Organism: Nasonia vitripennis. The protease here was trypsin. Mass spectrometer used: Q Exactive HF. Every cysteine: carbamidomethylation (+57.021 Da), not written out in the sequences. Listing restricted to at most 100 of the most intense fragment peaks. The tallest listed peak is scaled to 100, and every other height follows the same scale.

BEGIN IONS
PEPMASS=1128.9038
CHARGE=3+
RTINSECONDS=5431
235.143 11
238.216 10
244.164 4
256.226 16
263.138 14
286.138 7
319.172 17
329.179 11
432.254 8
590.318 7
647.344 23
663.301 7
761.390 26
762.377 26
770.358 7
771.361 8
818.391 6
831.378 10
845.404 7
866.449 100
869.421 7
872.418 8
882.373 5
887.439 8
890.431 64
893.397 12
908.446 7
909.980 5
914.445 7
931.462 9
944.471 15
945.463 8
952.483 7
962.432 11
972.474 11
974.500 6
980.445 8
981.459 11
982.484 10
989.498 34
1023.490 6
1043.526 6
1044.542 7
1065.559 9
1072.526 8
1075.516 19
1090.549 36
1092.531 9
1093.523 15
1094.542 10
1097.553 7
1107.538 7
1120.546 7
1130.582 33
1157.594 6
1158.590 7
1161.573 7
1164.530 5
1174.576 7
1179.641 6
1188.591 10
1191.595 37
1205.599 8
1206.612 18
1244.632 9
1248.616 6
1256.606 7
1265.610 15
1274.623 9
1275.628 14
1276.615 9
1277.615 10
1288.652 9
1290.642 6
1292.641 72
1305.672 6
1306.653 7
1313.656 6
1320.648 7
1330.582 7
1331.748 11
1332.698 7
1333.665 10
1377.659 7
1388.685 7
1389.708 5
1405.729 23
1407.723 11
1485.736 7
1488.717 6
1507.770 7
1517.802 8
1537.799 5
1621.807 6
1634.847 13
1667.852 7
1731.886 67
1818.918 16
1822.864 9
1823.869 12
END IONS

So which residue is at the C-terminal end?
R (arginine).

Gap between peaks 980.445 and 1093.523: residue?
A difference of 113.078 is observed; it matches leucine or isoleucine (L/I), residue mass 113.084.

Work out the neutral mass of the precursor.
Mass (neutral) 3383.690 Da, computed as (m/z − 1.00728) × 3.

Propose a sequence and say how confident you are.
VYVDDGLMSLIVTGVSDNTITTTVENGGTLGSR, 0.99

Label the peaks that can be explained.
mz,ion
235.143,a2
263.138,b2
286.138,internal DGL
319.172,y3
329.179,internal NTI
432.254,y4
590.318,y6
647.344,y7
761.390,y8
872.418,y9-18
890.431,y9
893.397,b8
962.432,b9-18
972.474,y10-17
980.445,b9
981.459,y20-17^2
989.498,y10
1072.526,y11-18
1075.516,b10-18
1090.549,y11
1093.523,b10
1174.576,y12-17
1188.591,b11-18
1191.595,y12
1206.612,b11
1274.623,y13-18
1275.628,y13-17
1292.641,y13
1305.672,b12
1388.685,y14-17
1405.729,y14
1822.864,y18
1823.869,y18 13C

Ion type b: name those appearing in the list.
b2, b8, b9, b10, b11 and b12.